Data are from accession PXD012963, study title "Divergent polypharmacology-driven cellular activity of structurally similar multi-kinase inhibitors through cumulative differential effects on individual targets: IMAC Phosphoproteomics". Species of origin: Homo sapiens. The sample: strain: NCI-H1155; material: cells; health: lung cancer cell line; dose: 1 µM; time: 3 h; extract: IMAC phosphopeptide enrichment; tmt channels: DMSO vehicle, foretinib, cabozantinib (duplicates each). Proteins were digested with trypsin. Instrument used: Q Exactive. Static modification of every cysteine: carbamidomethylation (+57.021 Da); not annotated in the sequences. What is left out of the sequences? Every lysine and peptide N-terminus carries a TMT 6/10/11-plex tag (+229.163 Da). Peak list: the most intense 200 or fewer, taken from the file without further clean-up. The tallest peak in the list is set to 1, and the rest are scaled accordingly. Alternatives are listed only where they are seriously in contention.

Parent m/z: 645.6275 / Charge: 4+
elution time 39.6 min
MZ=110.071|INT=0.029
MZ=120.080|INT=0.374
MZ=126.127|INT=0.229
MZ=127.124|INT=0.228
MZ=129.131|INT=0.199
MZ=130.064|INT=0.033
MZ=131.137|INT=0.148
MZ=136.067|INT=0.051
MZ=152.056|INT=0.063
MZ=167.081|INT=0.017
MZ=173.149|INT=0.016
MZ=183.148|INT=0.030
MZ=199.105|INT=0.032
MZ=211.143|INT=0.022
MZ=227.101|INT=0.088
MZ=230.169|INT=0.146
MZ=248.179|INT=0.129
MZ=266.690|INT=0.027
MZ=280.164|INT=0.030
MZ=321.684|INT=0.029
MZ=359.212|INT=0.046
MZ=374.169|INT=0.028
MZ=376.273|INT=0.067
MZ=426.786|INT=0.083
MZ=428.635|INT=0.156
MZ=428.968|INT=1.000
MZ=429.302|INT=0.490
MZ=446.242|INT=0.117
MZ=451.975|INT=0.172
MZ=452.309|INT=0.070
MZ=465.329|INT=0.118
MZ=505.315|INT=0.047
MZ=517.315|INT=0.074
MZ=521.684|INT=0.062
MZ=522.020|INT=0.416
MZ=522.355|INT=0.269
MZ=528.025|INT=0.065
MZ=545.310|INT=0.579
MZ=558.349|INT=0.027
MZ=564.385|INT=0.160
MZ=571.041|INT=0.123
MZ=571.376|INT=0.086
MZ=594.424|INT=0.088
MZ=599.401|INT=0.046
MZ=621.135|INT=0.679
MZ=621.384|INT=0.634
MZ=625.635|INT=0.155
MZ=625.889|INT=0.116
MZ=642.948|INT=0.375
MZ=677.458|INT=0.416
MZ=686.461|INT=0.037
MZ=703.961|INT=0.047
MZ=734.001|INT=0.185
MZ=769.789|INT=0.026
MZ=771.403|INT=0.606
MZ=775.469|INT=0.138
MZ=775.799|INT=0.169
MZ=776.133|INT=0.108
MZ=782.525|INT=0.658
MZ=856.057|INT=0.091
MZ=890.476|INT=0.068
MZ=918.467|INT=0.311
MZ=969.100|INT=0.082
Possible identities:
1) ESVPEFPLS[Phospho]PPKKK: 0.99
Elemental formula: C106[13C]16H200N21[15N]4O32P | Monoisotopic mass: 2578.4947 Da | Mass error: -5.3 ppm | Backbone bonds with an ion: 8 of 13 | Source protein: Stathmin (STMN1, P16949) | Location: 30-43 | Observed mass: 2578.481 Da | Order not shown by the fragments: P4-E5, P7-S9, P11-K13
Fragment ions: 120.080 imm. F, 126.127 tag reporter, 127.124 tag reporter, 129.131 tag reporter, 131.137 tag reporter, 183.148 internal PL-CO, 199.105 internal PE-CO, 211.143 internal PL, 227.101 internal PE, 230.169 intact tag, 359.212 b1, 374.169 internal PEF, 376.273 y1, 428.968 y5+++, 429.302 y5+++ M+1, 446.242 b2, 517.315 a3, 545.310 b3, 594.424 y4++, 621.135 precursor-H3PO4++++, 621.384 precursor-H3PO4++++ M+1, 642.948 y5++, 677.458 y6-H3PO4++, 734.001 y7-H3PO4++, 771.403 b5, 782.525 y8-H3PO4++, 856.057 y9-H3PO4++, 890.476 a6, 918.467 b6, 969.100 y11-H3PO4++